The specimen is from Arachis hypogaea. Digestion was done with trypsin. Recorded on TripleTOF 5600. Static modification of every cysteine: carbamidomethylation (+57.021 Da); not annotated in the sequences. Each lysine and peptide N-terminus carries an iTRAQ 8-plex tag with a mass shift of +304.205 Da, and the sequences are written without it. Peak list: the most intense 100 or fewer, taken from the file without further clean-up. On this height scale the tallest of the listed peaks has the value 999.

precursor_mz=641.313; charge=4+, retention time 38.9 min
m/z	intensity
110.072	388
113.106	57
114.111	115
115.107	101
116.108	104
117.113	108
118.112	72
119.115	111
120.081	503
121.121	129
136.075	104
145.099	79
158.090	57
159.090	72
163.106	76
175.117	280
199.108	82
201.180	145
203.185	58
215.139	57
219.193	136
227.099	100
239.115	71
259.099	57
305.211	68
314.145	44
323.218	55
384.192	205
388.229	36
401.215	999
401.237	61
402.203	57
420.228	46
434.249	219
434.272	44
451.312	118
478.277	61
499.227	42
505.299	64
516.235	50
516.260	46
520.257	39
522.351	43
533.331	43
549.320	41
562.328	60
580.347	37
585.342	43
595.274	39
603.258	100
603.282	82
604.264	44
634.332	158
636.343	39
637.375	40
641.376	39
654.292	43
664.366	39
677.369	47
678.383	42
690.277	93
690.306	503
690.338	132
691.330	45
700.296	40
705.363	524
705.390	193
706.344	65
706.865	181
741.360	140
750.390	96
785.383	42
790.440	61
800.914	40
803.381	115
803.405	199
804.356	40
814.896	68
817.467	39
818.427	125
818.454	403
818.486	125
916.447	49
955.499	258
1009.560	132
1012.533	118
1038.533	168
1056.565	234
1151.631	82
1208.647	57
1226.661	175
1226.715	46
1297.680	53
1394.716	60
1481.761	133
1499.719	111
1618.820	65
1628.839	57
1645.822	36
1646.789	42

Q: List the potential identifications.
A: EAEAIHTLGADSFLLSSDPER
Chance of being right: 99%

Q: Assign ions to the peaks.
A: 401.22: y3 | 705.36: b4 | 690.31: y6 | 818.45: b5 | 110.07: H immonium | 175.12: y1 | 955.50: b6 | 1056.57: b7 | 434.25: b1 | 384.19: y3-NH3 | 706.87: b11^2+ | 1226.66: b9 | 1038.53: b7-H2O | 634.33: b3 | 741.36: b12-H2O^2+ | 1481.76: b12-H2O | 121.12: reporter | 114.11: reporter | 803.38: y7 | 119.12: reporter | 1499.72: b12 | 117.11: reporter | 116.11: reporter | 115.11: reporter | 227.10: internal PE | 750.39: b12^2+ | 603.28: y5 | 1151.63: b8-H2O | 199.11: internal PE-CO | 118.11: reporter | 239.12: internal HT | 305.21: cleaved tag | 814.90: b13-H2O^2+ | 1618.82: a13 | 505.30: b2 | 401.24: internal LLSS | 478.28: b6^2+ | 1394.72: b11-H2O | 113.11: reporter | 402.20: y7^2+ | 158.09: y1-NH3 | 215.14: internal TL | 1208.65: b9-H2O | 1628.84: b13-H2O | 1297.68: b10 | 516.24: y4 | 916.45: y8 | 677.37: a4 | 585.34: b8^2+ | 499.23: y4-NH3 | 785.38: y7-H2O | 1646.79: b13 | 678.38: a4 isotope

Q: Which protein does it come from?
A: Enoyl reductase (ER) domain-containing protein (Ahy_B03g063593, A0A444ZXU4), residues 212 to 232.

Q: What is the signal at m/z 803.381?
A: The ion y7 accounts for m/z 803.381: the last 7 residues (LSSDPER), charge 1+.

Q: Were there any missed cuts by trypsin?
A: Zero.